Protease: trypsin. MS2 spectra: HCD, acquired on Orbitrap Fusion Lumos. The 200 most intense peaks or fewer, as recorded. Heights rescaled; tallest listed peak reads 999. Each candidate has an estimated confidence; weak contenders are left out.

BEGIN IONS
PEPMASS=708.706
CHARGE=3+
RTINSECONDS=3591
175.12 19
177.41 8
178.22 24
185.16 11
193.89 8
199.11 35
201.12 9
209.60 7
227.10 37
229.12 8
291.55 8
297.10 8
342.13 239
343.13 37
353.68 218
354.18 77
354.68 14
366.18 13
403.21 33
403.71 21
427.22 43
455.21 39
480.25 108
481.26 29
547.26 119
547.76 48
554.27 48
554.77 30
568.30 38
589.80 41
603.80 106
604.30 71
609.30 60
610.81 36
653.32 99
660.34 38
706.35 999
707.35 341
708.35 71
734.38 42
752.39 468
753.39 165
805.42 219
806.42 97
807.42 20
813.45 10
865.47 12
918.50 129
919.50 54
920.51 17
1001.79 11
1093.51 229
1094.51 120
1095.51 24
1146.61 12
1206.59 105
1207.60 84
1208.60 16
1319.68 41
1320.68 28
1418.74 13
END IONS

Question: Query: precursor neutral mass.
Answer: (m/z − 1.00728) × 3 = 2123.096 Da.

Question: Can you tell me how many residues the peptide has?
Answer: 19 amino acid residues.

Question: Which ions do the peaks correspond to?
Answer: [(175.12, "y1"), (199.11, "internal PE-CO"), (201.12, "internal SI"), (227.10, "internal PE"), (229.12, "internal DL"), (342.13, "internal PED"), (343.13, "internal PED+i"), (353.68, "y6^2"), (354.18, "y6^2+i"), (354.68, "y6^2+2i"), (366.18, "internal IHD"), (403.21, "y7^2"), (403.71, "y7^2+i"), (455.21, "internal PEDI"), (480.25, "y4"), (481.26, "y4+i"), (547.26, "b10^2"), (547.76, "b10^2+i"), (568.30, "internal PEDIL"), (603.80, "b11^2"), (604.30, "b11^2+i"), (609.30, "y5"), (653.32, "b6"), (660.34, "b12^2"), (706.35, "y6"), (707.35, "y6+i"), (708.35, "y6+2i"), (734.38, "b7-H2O"), (752.39, "b7"), (753.39, "b7+i"), (805.42, "y7"), (806.42, "y7+i"), (807.42, "y7+2i"), (918.50, "y8"), (919.50, "y8+i"), (920.51, "y8+2i"), (1093.51, "b10"), (1094.51, "b10+i"), (1095.51, "b10+2i"), (1146.61, "y10"), (1206.59, "b11"), (1207.60, "b11+i"), (1208.60, "b11+2i"), (1319.68, "b12"), (1320.68, "b12+i"), (1418.74, "b13")]

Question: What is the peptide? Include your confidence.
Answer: SSIHDLVPEDILVPEGFTR (99%)

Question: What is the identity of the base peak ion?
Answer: m/z 706.35, ion y6, the last 6 residues (PEGFTR), charge 1+.